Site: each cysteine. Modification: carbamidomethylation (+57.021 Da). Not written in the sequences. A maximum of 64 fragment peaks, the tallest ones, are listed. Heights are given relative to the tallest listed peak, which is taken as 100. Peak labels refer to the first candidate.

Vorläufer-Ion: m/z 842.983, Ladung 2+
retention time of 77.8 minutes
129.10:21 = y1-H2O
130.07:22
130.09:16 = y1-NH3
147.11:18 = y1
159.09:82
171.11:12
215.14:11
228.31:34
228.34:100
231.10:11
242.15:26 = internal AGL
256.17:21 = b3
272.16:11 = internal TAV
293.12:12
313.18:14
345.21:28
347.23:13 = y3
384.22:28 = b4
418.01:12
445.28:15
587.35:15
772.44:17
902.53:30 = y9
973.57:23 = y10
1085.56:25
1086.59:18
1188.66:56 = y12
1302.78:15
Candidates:
* AALQLSQAGLNTAVLSK 90%
PTMs: none
Calculated mass: 1683.9519 Da
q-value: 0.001
Taxon: Kingella kingae
Observed mass: 1683.951 Da
Residues whose order the peaks leave open: A1-L3, S6-Q7, G9-V14, L15-S16

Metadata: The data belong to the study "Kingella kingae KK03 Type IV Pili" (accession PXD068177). Organism(s): Kingella kingae PYKK081. Proteomic identification of proteins in purified type IV pili from wild-type Kingella kingae strain KK03, used to find the minor pilins that make up the pilus. A single pilus preparation was analysed; the rest of the study used genetics, adherence, motility and transformation assays. The sample: strain: KK03; genotype: wild type; material: purified type IV pili; medium: chocolate agar. Protein digestion was performed with trypsin. Instrument | Orbitrap Exploris 480.